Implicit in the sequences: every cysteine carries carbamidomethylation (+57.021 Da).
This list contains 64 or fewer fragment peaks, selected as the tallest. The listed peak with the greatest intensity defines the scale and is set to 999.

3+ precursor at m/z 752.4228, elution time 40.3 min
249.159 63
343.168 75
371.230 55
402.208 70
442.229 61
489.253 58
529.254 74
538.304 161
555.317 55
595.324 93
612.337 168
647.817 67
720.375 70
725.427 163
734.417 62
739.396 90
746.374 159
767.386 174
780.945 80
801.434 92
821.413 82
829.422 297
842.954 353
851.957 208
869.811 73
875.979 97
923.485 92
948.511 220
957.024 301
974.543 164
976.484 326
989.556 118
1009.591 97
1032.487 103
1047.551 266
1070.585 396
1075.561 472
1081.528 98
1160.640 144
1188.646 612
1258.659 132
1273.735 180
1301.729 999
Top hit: ISRGDGGSVFVLIKEGSPLLNP [fairly high]
PTMs: none
Chemical formula: C101H167N27O31
Precursor error: +6.4 ppm
Bond coverage: 8 of 21
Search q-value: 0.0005
Observed mass: 2254.247 Da
Residues whose order the peaks leave open: I1-V9, K14-S17, P18-L19, L20-N21
Peak labels:
829.422: b9
976.484: b10
1075.561: b11
1188.646: b12
1301.729: b13
851.957: b17++
957.024: b19++
1070.585: b21++
842.954: b17-H2O++
948.511: b19-NH3++
1160.640: a12
1273.735: a13
371.230: IKE internal

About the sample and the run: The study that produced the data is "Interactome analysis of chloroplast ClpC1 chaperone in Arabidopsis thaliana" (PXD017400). Sampled organism(s): Arabidopsis thaliana. Sample details: material: rosette leaf, StrepTactin affinity eluate. Proteins were digested with trypsin. For these measurements the instrument was Q Exactive.